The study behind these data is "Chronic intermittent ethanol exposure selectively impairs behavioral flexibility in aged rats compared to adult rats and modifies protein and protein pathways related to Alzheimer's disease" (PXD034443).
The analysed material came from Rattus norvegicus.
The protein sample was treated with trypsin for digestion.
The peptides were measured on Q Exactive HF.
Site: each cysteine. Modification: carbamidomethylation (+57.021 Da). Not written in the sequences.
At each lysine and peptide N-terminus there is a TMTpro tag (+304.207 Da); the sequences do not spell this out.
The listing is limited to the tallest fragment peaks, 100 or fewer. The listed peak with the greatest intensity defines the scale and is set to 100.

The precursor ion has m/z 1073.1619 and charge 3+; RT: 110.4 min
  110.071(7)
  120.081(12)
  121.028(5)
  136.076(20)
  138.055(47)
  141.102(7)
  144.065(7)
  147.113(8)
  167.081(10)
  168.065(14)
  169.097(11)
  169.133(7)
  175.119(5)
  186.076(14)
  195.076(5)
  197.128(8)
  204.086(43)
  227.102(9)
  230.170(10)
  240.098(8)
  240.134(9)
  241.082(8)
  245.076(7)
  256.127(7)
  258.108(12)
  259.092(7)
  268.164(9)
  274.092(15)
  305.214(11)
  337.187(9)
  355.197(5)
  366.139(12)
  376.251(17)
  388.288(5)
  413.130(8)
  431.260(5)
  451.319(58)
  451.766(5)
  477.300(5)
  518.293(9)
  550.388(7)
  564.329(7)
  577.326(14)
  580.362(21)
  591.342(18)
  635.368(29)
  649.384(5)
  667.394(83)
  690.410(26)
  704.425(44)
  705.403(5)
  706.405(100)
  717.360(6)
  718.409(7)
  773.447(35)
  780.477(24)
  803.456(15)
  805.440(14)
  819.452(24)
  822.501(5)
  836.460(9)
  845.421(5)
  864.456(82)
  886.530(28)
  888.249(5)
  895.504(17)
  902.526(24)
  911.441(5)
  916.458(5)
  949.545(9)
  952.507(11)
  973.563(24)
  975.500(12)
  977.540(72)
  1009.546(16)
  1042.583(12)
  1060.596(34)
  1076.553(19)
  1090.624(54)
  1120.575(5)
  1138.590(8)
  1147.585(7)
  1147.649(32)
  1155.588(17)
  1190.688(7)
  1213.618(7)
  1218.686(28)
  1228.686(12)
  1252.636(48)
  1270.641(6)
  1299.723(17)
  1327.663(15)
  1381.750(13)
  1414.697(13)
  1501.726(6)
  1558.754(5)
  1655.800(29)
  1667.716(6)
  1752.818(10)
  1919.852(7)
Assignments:
136.076: Imm-Y
305.214: whole tag
376.251: b1
451.319: y1
477.300: b2
580.362: y2
591.342: b4
649.384: y3-H2O
667.394: y3
704.425: b5
780.477: y4
836.460: a6
864.456: b6
895.504: y5
949.545: a7
977.540: b7
1009.546: y6
1090.624: b8
1120.575: y7-H2O
1138.590: y7
1147.649: b9
1190.688: a10
1218.686: b10
1381.750: b11
1667.716: y12-H3PO4
Shortlist: {"ATGGLCLLGAYADS(ph)DDDENDISEK": 0.98}
Chemical formula: C119[13C]14H212N29[15N]4O54PS; Monoisotopic mass: 3216.4667 Da; Cleavages seen: 17 of 23; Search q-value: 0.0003; Protein: Formin-binding protein 4 (Fnbp4, A6HN70); Protein's organism: Rattus norvegicus; Measured neutral mass: 3216.464 Da